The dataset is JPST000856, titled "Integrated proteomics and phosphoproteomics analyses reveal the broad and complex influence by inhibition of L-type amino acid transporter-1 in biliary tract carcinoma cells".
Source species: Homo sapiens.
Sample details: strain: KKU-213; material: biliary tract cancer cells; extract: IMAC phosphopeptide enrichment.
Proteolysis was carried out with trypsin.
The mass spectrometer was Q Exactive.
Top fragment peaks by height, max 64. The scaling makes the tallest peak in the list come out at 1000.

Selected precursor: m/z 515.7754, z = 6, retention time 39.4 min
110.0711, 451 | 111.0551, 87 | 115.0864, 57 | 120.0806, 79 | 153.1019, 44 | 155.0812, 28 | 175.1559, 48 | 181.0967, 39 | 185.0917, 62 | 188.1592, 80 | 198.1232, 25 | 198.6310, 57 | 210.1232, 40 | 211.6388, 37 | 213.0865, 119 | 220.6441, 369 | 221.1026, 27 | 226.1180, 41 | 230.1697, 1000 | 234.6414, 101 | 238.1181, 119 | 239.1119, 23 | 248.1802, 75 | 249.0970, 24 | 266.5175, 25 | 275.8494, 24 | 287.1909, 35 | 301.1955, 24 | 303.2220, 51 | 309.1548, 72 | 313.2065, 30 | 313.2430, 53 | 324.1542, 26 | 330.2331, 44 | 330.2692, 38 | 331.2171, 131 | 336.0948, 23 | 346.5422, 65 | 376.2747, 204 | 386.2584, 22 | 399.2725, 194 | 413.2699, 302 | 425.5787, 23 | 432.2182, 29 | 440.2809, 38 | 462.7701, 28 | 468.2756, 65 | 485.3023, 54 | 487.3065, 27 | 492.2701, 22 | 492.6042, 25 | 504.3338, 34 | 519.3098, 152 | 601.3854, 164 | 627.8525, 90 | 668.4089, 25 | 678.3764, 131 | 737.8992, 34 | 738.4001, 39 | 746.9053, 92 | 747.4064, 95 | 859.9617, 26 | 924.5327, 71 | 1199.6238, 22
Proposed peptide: (+229.16)-THK(+229.16)PDPGT(+79.97)PQHTSSRPPEPQK(+229.16)
Posterior probability: 95%
Not ruled out: nothing close
Theoretical neutral mass: 3088.6064 Da | Mass error: +0.8 ppm | Intensity explained: 67% | Source protein: Tight junction protein 2 (TJP2, Q9UDY2) | Position in protein: 1124-1144 | Species: Homo sapiens | Observed mass: 3088.609 Da | Residues whose order the peaks leave open: P4-D5, P6-Q10, S13-R15, P16-E18
Assigned peaks:
110.0711, 451 "immonium H" | 111.0551, 87 "unassigned" | 115.0864, 57 "unassigned" | 120.0806, 79 "unassigned" | 153.1019, 44 "unassigned" | 155.0812, 28 "int(PG)" | 175.1559, 48 "unassigned" | 181.0967, 39 "unassigned" | 185.0917, 62 "int(PD-CO)" | 188.1592, 80 "unassigned" | 198.1232, 25 "int(PQ-CO)" | 198.6310, 57 "unassigned" | 210.1232, 40 "unassigned" | 211.6388, 37 "unassigned" | 213.0865, 119 "int(PD)" | 220.6441, 369 "unassigned" | 221.1026, 27 "int(HT-H2O)" | 226.1180, 41 "int(PQ)" | 230.1697, 1000 "tag ion" | 234.6414, 101 "b2++" | 238.1181, 119 "unassigned" | 239.1119, 23 "int(HT)" | 248.1802, 75 "unassigned" | 249.0970, 24 "unassigned" | 266.5175, 25 "unassigned" | 275.8494, 24 "b3+++" | 287.1909, 35 "unassigned" | 301.1955, 24 "y3++" | 303.2220, 51 "a1" | 309.1548, 72 "unassigned" | 313.2065, 30 "unassigned" | 313.2430, 53 "unassigned" | 324.1542, 26 "int(PPE)" | 330.2331, 44 "unassigned" | 330.2692, 38 "unassigned" | 331.2171, 131 "b1" | 336.0948, 23 "int(PGT(+79.97))" | 346.5422, 65 "b5+++" | 376.2747, 204 "y1" | 386.2584, 22 "unassigned" | 399.2725, 194 "unassigned" | 413.2699, 302 "b3++" | 425.5787, 23 "unassigned" | 432.2182, 29 "int(TSSR)" | 440.2809, 38 "a2" | 462.7701, 28 "y6++" | 468.2756, 65 "b2" | 485.3023, 54 "unassigned" | 487.3065, 27 "y2-NH3" | 492.2701, 22 "unassigned" | 492.6042, 25 "unassigned" | 504.3338, 34 "y2" | 519.3098, 152 "b5++" | 601.3854, 164 "y3" | 627.8525, 90 "y9++" | 668.4089, 25 "unassigned" | 678.3764, 131 "y10++" | 737.8992, 34 "y11-H2O++" | 738.4001, 39 "y11-H2O++ isotope" | 746.9053, 92 "y11++" | 747.4064, 95 "y11++ isotope" | 859.9617, 26 "unassigned" | 924.5327, 71 "y6" | 1199.6238, 22 "unassigned"